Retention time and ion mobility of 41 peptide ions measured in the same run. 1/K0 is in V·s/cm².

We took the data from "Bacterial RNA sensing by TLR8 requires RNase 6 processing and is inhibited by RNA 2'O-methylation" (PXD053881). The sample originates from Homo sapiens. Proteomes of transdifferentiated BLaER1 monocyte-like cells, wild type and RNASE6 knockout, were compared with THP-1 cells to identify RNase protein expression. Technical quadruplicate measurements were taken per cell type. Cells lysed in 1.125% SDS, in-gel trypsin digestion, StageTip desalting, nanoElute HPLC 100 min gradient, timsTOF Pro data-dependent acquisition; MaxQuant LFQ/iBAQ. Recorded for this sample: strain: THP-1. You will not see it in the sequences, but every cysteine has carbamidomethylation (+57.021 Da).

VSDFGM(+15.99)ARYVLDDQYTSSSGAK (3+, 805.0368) RT 59.4 min; 1/K0 = 0.896
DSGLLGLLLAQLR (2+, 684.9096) RT 95.3 min; 1/K0 = 1.019
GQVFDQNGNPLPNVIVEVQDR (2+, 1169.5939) RT 79.1 min; 1/K0 = 1.244
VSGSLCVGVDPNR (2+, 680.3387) RT 38.6 min; 1/K0 = 0.975
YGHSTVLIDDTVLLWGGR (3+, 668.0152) RT 80.8 min; 1/K0 = 0.861
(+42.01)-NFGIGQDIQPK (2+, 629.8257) RT 62.7 min; 1/K0 = 0.912
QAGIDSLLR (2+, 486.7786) RT 48.9 min; 1/K0 = 0.847
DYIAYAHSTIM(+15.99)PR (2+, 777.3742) RT 43.6 min; 1/K0 = 1.064
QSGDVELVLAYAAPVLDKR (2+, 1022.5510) RT 84.3 min; 1/K0 = 1.326
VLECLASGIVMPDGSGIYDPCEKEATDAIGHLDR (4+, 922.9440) RT 81.5 min; 1/K0 = 1.074
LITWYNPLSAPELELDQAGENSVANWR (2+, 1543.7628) RT 90.7 min; 1/K0 = 1.444
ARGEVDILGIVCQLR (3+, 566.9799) RT 80.1 min; 1/K0 = 0.866
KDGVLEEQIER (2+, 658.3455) RT 22.7 min; 1/K0 = 0.943
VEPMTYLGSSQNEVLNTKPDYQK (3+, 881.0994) RT 61.5 min; 1/K0 = 0.937
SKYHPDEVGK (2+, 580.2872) RT 2.9 min; 1/K0 = 0.860
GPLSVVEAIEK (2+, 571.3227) RT 66.9 min; 1/K0 = 0.866
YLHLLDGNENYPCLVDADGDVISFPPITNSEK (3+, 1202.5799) RT 87.2 min; 1/K0 = 1.178
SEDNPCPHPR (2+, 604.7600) RT 4.3 min; 1/K0 = 0.911
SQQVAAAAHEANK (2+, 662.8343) RT 6.2 min; 1/K0 = 0.977
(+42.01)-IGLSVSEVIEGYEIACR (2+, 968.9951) RT 92.2 min; 1/K0 = 1.132
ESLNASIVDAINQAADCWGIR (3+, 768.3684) RT 93.2 min; 1/K0 = 0.898
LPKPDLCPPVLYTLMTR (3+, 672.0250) RT 83.0 min; 1/K0 = 0.867
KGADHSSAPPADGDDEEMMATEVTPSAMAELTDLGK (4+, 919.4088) RT 78.3 min; 1/K0 = 0.943
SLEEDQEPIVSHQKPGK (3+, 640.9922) RT 16.1 min; 1/K0 = 0.831
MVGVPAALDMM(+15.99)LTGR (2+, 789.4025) RT 76.2 min; 1/K0 = 1.046
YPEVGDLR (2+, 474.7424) RT 34.8 min; 1/K0 = 0.800
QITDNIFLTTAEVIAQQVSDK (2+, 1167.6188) RT 95.2 min; 1/K0 = 1.324
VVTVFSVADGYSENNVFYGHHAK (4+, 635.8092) RT 68.2 min; 1/K0 = 0.866
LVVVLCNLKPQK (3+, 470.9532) RT 48.1 min; 1/K0 = 0.792
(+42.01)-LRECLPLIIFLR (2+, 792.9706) RT 90.3 min; 1/K0 = 1.057
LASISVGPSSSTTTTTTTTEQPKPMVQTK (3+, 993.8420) RT 44.9 min; 1/K0 = 1.132
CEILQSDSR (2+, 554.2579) RT 14.8 min; 1/K0 = 0.887
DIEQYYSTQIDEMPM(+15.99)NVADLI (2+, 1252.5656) RT 94.2 min; 1/K0 = 1.292
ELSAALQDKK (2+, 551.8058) RT 10.8 min; 1/K0 = 0.876
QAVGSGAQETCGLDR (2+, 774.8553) RT 16.5 min; 1/K0 = 0.992
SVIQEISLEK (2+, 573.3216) RT 52.2 min; 1/K0 = 0.875
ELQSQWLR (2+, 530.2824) RT 41.0 min; 1/K0 = 0.829
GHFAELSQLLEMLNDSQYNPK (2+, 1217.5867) RT 89.1 min; 1/K0 = 1.283
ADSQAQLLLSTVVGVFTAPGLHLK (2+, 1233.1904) RT 95.2 min; 1/K0 = 1.429
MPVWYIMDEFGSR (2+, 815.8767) RT 87.2 min; 1/K0 = 1.041
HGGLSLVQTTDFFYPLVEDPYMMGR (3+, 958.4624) RT 90.2 min; 1/K0 = 1.007